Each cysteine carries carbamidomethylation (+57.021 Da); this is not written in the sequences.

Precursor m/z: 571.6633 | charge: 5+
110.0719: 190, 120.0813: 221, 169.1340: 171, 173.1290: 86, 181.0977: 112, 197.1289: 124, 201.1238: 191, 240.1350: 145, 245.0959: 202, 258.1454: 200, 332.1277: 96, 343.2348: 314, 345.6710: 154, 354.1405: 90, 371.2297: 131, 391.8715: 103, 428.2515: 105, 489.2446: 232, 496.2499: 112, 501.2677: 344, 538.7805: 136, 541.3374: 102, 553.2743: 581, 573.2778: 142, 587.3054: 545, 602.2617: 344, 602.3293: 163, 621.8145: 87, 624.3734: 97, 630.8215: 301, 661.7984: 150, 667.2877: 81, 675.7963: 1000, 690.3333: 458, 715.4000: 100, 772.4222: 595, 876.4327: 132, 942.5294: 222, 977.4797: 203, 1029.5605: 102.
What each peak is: {"496.2499": "y4", "553.2743": "y5", "690.3333": "y6", "345.6710": "y6^2", "876.4327": "y8", "977.4797": "y9", "489.2446": "y9^2", "538.7805": "y10^2", "587.3054": "y11^2", "391.8715": "y11^3", "630.8215": "y12^2", "354.1405": "b3", "602.2617": "b11^2", "675.7963": "b12^2", "621.8145": "y12-H2O^2", "667.2877": "b12-NH3^2", "169.1340": "internal PV-CO", "173.1290": "internal VT-CO", "197.1289": "internal PV", "201.1238": "internal VT", "245.0959": "internal PM(+15.99)", "332.1277": "internal PM(+15.99)S", "110.0719": "immonium H", "120.0813": "immonium F"}
Possible identities:
1. SEHGAQQHQAEFPM(+15.99)SPVTSVHGGTYR (prob. 0.90)
Error: -3.1 ppm | Protein's organism: Homo sapiens | Precursor neutral mass: 2853.280 Da | Residues the ladder does not order: S1-H3, G4-E11, P13-M14, S19-V20, G23-R26

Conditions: The sample derives from Homo sapiens. Protease for the digest: trypsin. Frag. method: HCD.